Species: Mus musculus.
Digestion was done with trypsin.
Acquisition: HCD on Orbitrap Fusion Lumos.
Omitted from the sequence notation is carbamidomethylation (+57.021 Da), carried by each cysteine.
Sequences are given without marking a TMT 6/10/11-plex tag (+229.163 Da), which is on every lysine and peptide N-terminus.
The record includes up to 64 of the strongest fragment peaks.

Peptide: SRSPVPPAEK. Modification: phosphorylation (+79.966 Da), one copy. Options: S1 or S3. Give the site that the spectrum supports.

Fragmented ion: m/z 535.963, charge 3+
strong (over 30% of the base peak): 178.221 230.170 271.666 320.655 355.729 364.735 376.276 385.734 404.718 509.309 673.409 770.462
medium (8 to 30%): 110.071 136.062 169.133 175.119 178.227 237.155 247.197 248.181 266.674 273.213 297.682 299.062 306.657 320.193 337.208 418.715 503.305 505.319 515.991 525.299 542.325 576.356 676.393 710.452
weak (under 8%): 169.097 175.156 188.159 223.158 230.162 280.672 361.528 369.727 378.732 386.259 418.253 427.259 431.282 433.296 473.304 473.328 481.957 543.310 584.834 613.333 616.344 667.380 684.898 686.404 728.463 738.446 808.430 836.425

ion(s): b2²⁺ at 237.155 and b2 at 473.304 | fits: S3 | does not fit: S1. S3 is the site: SRS[+79.9663]PVPPAEK.

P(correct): 99%
Peak assignments: 169.097 is int. PA | 230.170 is cleaved tag | 237.155 is b2²⁺ | 271.666 is b3-H3PO4²⁺ | 320.193 is b4-H3PO4²⁺ | 320.655 is b3²⁺ | 337.208 is y4²⁺ | 369.727 is b5-H3PO4²⁺ | 376.276 is y1 | 385.734 is y5²⁺ | 418.253 is b6-H3PO4²⁺ | 418.715 is b5²⁺ | 473.304 is b2 | 503.305 is parent-H3PO4³⁺ | 505.319 is y2 | 542.325 is b3-H3PO4 | 576.356 is y3 | 673.409 is y4 | 738.446 is b5-H3PO4 | 770.462 is y5 | 808.430 is a5 | 836.425 is b5